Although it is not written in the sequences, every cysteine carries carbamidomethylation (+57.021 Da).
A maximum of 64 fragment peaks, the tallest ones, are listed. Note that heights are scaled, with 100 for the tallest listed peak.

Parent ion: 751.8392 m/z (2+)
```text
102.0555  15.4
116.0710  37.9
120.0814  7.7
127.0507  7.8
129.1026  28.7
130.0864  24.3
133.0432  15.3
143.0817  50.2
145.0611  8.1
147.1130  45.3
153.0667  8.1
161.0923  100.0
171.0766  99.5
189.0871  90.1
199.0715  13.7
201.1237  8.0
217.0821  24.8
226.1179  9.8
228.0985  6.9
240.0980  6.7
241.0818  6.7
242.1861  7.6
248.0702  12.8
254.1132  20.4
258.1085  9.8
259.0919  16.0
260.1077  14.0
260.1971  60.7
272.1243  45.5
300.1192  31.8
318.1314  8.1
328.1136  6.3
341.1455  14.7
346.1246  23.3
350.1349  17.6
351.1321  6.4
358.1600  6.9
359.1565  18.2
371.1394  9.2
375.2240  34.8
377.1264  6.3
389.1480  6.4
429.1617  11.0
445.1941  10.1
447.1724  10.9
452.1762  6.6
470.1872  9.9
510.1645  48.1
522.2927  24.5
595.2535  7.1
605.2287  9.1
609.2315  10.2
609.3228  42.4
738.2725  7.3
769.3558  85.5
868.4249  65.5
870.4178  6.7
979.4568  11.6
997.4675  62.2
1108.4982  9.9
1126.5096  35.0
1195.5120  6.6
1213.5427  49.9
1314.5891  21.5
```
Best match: TSTSEEVCSFDLK
Probability: 99%
Theoretical neutral mass: 1501.6606 Da | Precursor error: +2.1 ppm | Backbone bonds with an ion: 11 of 12 | Order not shown by the fragments: T1-S2
Peaks accounted for: 161.09 = a2; 171.08 = b2-H2O; 189.09 = b2; 769.36 = y6; 868.42 = y7; 997.47 = y8; 260.20 = y2; 1213.54 = y10; 510.16 = internal CSFD; 272.12 = b3-H2O; 147.11 = y1; 609.32 = y5; 1126.51 = y9; 375.22 = y3; 300.12 = internal TSE-H2O; 129.10 = y1-H2O; 217.08 = internal SE; 522.29 = y4; 130.09 = y1-NH3; 346.12 = internal SEE; 1314.59 = y11; 359.16 = b4-H2O; 350.13 = internal SFD; 259.09 = internal EE; 102.06 = immonium E; 133.04 = immonium C(cam); 260.11 = internal VC; 199.07 = internal SE-H2O; 248.07 = internal CS; 979.46 = y8-H2O; 447.17 = internal TSEE; 445.19 = internal SEEV; 1108.50 = y9-H2O; 371.14 = internal EVC-H2O; 318.13 = internal TSE; 120.08 = immonium F; 242.19 = y2-H2O; 358.16 = internal EEV; 241.08 = internal EE-H2O; 389.15 = internal EVC; 328.11 = internal SEE-H2O

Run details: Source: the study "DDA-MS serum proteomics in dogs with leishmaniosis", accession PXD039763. The sample is from Canis lupus familiaris. Conditions of this sample: material: serum; extract: SCX elution 100 mM NH4HCO3. The proteins were cleaved with trypsin. Instrument = Q Exactive.